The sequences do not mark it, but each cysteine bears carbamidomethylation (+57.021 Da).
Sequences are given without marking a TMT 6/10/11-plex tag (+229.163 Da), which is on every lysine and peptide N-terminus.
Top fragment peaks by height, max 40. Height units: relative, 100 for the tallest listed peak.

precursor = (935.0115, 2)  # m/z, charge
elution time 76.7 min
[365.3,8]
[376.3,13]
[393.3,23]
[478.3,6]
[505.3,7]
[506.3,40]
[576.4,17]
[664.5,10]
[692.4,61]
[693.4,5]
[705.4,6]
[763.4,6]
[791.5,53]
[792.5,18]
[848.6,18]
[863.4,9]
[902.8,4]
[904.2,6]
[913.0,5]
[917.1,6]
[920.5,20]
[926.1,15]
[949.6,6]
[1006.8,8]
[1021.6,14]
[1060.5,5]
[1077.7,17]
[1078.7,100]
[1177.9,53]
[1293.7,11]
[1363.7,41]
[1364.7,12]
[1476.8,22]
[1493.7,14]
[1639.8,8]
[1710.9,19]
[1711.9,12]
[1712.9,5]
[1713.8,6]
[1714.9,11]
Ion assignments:
y1 +K	376.3
y2 +E	505.3
y3 +A	576.4
y4 +E	705.4
y6 +AS	863.4
y7 +G	920.5
y8 +T	1021.6
y9 +G	1078.7
y10 +V	1177.9
y11 +W	1363.7
y12 +L	1476.8
b1 +Y	393.3
b2 +L	506.3
b3 +W	692.4
b4 +V	791.5
b5 +G	848.6
b6 +T	949.6
b8 +GA	1077.7
b10 +SE	1293.7
b12 +AE	1493.7
y9-H2O	1060.5
a1	365.3
a2	478.3
a3	664.5
a4	763.4
prec-H2O++	926.1
b3 M+1	693.4
Call: YLWVGTGASEAEK, 99%
Molecular formula: C80[13C]8H135N17[15N]2O25
Precursor mass error: -0.1 ppm
Explained intensity: 83%
Bond coverage: 12 of 12
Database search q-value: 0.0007
Species: Homo sapiens
Neutral mass: 1868.008 Da
Residues the ladder does not order: none

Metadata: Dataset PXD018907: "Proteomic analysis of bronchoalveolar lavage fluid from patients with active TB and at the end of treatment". The biological material was derived from Homo sapiens. Exploratory study of the host proteome in bronchoalveolar lavage fluid supernatant from tuberculosis patients, comparing active pretreatment TB cases with clinically cured patients at the end of standard 6-month therapy (one of whom later relapsed). All ten patient samples were multiplexed in a single TMT 10-plex set and fractionated into 10 fractions before LC-MS. Cleavage enzyme: trypsin. Run on Orbitrap Fusion Lumos, fragmented with CID. Fragments were measured at unit resolution, so match them within 0.5 m/z.